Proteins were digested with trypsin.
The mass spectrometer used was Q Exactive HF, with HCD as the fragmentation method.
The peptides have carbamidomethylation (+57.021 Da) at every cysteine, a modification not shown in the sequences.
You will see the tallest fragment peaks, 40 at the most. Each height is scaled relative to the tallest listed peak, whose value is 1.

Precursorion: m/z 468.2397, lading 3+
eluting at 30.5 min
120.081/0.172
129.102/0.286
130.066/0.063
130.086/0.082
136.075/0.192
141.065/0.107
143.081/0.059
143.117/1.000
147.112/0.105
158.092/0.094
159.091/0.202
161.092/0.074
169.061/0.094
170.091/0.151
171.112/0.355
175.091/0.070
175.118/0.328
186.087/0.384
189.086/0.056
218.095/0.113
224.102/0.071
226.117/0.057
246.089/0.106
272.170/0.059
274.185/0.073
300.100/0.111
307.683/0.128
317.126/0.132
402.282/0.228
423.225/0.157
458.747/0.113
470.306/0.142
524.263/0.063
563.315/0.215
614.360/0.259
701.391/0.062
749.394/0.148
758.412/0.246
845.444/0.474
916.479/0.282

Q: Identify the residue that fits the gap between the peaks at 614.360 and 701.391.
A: With a residue mass of 87.032, serine (S) matches the gap of 87.031.

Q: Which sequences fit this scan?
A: GLANMASGSPDKVR [confident, 99%]

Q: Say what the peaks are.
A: 143.117 is a2; 158.092 is y1-NH3; 171.112 is b2; 175.118 is y1; 186.087 is internal-AN; 218.095 is internal-NM-CO; 246.089 is internal-NM; 274.185 is y2; 307.683 is y5++; 317.126 is internal-ANM; 402.282 is y3; 423.225 is y8++; 458.747 is y9++; 524.263 is y10++; 614.360 is y5; 701.391 is y6; 758.412 is y7; 845.444 is y8; 916.479 is y9

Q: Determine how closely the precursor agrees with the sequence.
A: The m/z calculates to 468.2418, so the error is -4.4 ppm.

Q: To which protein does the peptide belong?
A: Maestro heat-like repeat-containing protein family member 1 (Mroh1, E0CZ22), residues 1385 to 1398.